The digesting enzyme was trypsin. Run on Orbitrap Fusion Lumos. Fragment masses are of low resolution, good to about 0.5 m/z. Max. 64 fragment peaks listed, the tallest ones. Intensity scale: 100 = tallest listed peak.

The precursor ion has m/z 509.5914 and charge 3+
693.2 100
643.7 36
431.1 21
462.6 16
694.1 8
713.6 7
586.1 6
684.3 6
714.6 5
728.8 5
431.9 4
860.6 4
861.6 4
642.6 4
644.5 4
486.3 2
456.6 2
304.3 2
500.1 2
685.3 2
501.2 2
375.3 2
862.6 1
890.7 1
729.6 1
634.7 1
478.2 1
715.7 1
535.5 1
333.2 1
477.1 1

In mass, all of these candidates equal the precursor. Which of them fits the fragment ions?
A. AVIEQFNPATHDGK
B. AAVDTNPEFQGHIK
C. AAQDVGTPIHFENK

Answer: B
Matched b and y ions per candidate: 2 for A, 8 for B and 3 for C.

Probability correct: 99%
Fragment assignments:
  462.6 y12+++
  586.1 y10++
  643.7 y11++
  693.2 y12++